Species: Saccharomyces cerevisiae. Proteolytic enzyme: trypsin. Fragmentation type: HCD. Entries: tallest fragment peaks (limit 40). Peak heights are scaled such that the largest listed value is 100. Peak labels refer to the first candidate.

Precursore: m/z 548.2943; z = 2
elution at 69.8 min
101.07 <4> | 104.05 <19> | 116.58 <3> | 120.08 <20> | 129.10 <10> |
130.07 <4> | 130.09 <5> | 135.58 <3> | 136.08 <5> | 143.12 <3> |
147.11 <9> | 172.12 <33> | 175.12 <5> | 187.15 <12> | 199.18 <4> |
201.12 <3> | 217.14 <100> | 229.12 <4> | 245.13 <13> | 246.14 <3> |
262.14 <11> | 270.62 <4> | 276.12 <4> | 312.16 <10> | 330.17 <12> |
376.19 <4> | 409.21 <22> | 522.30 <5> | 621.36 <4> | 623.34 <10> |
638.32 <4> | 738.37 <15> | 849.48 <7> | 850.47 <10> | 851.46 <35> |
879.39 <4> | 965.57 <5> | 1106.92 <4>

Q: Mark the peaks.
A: y1+ +K at 147.11, y2+ +D at 262.14, y3+ +F at 409.21, y4+ +I at 522.30, y5+ +T at 623.34, y6+ +D at 738.37, y7+ +L at 851.46, b2+ +MI at 245.13, y1-H2O+ at 129.10, y1-NH3+ at 130.09, a2+ at 217.14, int(LD-CO) at 201.12, int(LD) at 229.12, int(LDT-H2O) at 312.16, int(LDT) at 330.17, int(IFD) at 376.19, imm. M at 104.05, imm. F at 120.08

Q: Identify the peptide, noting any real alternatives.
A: MILDTIFDK [high, 99%]

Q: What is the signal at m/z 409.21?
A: That peak, m/z 409.21, is y3+: the last 3 residues (FDK), charge 1+.